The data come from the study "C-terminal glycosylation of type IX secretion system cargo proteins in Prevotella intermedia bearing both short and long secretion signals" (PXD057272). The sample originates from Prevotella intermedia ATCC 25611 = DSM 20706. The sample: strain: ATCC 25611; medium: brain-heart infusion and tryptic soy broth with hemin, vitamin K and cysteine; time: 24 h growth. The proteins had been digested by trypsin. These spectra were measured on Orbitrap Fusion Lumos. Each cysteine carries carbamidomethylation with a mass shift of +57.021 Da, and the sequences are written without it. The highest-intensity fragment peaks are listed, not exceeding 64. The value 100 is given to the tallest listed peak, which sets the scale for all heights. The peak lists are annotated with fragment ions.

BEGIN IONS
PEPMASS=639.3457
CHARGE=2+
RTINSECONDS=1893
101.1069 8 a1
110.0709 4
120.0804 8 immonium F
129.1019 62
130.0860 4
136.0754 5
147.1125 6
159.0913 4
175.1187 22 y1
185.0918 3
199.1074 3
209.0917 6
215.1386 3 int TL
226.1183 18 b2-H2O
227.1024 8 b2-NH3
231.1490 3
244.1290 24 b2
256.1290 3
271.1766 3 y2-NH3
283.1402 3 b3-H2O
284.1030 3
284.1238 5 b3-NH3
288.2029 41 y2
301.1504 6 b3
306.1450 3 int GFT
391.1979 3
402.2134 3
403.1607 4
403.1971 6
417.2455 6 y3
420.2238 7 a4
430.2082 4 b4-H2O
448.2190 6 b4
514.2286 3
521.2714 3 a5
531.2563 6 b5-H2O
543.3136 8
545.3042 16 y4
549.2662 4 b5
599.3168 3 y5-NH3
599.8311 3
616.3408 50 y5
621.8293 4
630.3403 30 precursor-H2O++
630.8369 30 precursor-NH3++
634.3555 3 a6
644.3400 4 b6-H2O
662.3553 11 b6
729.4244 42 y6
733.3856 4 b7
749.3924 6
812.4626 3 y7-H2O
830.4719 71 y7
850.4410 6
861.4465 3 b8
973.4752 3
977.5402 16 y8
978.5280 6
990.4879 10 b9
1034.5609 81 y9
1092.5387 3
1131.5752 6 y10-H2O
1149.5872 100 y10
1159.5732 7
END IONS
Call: KDGFTLAQEIR
Conf.: 99%
Intensity explained: 80%
Stretches of unproven order: none